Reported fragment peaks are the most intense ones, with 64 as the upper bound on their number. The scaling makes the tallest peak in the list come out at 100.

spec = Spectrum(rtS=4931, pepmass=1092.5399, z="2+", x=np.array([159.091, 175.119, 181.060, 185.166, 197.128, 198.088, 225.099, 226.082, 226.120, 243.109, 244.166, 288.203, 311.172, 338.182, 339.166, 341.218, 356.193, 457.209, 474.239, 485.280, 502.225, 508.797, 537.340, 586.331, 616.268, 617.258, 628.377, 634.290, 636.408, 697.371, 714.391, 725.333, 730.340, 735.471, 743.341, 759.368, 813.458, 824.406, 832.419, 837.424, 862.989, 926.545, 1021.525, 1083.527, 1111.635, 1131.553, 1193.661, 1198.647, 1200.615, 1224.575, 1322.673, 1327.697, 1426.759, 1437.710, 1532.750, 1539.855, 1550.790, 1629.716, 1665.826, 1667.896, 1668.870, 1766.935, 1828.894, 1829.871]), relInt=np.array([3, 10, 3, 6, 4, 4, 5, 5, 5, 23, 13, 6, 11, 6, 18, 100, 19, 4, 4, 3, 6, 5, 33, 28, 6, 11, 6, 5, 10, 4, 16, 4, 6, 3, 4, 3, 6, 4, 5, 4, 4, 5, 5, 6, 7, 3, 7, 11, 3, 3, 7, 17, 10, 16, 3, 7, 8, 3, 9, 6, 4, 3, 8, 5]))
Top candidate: QNLYDLDEDDDIVVPVPPK (99%)
Elemental formula: C97H150N22O35; Calculated mass: 2183.0634 Da; Mass error: +0.8 ppm; Backbone bonds with an ion: 11 of 18; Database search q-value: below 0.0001; Protein's organism: Mus musculus
Fragment ions: 244.166 y2, 341.218 y3, 537.340 y5, 636.408 y6, 735.471 y7, 1322.673 y12, 1437.710 y13, 1550.790 y14, 1665.826 y15, 1828.894 y16, 243.109 b2, 356.193 b3, 634.290 b5, 824.406 y15-H2O++, 225.099 b2-H2O, 226.082 b2-NH3, 338.182 b3-H2O, 339.166 b3-NH3, 502.225 b4-NH3, 616.268 b5-H2O, 617.258 b5-NH3, 730.340 b6-NH3, 1629.716 b14-H2O, 1083.527 parent-H2O++, 197.128 int(VP)

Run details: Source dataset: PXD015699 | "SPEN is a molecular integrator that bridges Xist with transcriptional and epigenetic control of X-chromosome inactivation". Sampled organism(s): Mus musculus. The sample: material: nuclear extract; extract: GFP-trap immunoprecipitate. Proteins were proteolysed with trypsin. Spectra were acquired by HCD fragmentation; the instrument was Q Exactive HF-X.